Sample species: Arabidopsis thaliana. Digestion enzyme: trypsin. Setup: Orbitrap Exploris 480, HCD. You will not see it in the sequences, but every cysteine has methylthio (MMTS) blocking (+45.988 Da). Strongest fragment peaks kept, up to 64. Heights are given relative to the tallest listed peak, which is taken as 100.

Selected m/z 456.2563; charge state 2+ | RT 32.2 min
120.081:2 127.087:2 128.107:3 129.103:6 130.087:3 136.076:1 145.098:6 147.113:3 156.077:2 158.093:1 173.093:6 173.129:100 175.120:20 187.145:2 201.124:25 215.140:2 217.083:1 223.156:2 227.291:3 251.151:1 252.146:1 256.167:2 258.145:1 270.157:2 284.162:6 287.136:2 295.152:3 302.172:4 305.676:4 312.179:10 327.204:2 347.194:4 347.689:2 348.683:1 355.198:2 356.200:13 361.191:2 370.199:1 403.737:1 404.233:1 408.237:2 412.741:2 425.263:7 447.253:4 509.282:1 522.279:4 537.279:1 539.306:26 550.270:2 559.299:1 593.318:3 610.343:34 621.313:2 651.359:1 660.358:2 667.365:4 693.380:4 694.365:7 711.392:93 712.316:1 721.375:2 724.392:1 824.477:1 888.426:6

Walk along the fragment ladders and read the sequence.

A neutral mass of 910.498 Da follows from the precursor at m/z 456.2563 with charge 2+.

y series read C-terminus first; origin at water plus a proton (19.018):
y1 175.120: +156.102 = R
y2 312.179: +137.059 = H
y3 425.263: +113.084 = L/I
y4 539.306: +114.043 = N
y5 610.343: +71.037 = A
y6 711.392: +101.049 = T
y7 824.477: +113.085 = L/I
The gap from the last y ion to the whole peptide (MH+) is 87.03, which corresponds to S

Start at 1.007 (a proton) and follow the b series from the N-terminus:
b2 201.124: +200.117 = maybe L/I + S, or T + V; order not shown
b3 302.172: +101.048 = T

Answer: the peptide is SLTANLHR, with calculated mass 910.498 Da. Telling L from I takes more than these masses.

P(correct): 99%
Peak labels:
m/z 173.129: a2+
m/z 711.392: y6+
m/z 610.343: y5+
m/z 539.306: y4+
m/z 201.124: b2+
m/z 175.120: y1+
m/z 356.200: y6++
m/z 312.179: y2+
m/z 694.365: y6-NH3+
m/z 425.263: y3+
m/z 145.098: internal TA-CO
m/z 284.162: b3-H2O+
m/z 173.093: internal TA
m/z 302.172: b3+
m/z 347.194: y6-H2O++
m/z 693.380: y6-H2O+
m/z 522.279: y4-NH3+
m/z 305.676: y5++
m/z 447.253: prec-H2O++
m/z 295.152: y2-NH3+
m/z 593.318: y5-NH3+
m/z 270.157: y4++
m/z 287.136: internal TAN
m/z 347.689: y6-NH3++
m/z 355.198: b4-H2O+
m/z 215.140: internal LT
m/z 187.145: internal LT-CO
m/z 223.156: internal LH-CO
m/z 412.741: y7++
m/z 408.237: y3-NH3+
m/z 251.151: internal LH
m/z 403.737: y7-H2O++
m/z 158.093: y1-NH3+
m/z 824.477: y7+